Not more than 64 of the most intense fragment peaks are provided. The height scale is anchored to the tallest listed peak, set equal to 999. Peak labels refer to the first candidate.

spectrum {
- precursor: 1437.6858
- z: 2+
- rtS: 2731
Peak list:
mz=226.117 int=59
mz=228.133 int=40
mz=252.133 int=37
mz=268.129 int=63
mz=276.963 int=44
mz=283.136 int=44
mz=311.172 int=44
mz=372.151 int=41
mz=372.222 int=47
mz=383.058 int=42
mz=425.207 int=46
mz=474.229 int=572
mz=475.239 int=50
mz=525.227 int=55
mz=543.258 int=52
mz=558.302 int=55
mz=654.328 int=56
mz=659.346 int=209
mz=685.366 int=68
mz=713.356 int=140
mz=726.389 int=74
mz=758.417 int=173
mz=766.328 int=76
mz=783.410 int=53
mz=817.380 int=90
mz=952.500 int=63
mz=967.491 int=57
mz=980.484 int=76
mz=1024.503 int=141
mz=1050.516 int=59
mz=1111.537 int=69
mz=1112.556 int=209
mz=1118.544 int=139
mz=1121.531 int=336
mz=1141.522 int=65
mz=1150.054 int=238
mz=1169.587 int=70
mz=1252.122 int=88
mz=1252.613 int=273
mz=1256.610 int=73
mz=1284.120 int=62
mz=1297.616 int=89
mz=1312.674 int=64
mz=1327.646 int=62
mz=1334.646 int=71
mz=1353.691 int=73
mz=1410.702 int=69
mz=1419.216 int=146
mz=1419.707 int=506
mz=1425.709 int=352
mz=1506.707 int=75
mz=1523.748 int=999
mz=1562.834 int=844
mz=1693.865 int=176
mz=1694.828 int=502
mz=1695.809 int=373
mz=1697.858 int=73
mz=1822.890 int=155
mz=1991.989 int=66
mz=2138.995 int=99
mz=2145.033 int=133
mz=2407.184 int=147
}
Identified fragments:
m/z 226.117: GPA internal
m/z 268.129: GPP(+15.99) internal
m/z 372.151: b(4)+
m/z 474.229: y(4)+
m/z 543.258: PP(+15.99)GFQ internal
m/z 659.346: y(6)+
m/z 758.417: y(7)+
m/z 1112.556: y(11)+
m/z 1118.544: y(23)++
m/z 1169.587: y(12)+
m/z 1252.122: y(26)++
m/z 1256.610: y(13)+
m/z 1353.691: y(14)+
m/z 1410.702: y(15)+
m/z 1506.707: y(16)-NH3+
m/z 1523.748: y(16)+
m/z 1693.865: y(18)+
Match: GEQGPP(+15.99)GPP(+15.99)GFQGLP(+15.99)GPSGPAGEVGKP(+15.99)GER (unlikely)
Observed mass: 2873.357 Da

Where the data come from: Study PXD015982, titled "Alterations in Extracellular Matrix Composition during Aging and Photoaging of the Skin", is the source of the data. Sample species: Homo sapiens. Recorded for this sample: material: skin, hip; extract: insoluble ECM fraction (CNBr digest). Digestion of the proteins employed trypsin. The spectra were recorded on LTQ Orbitrap Velos.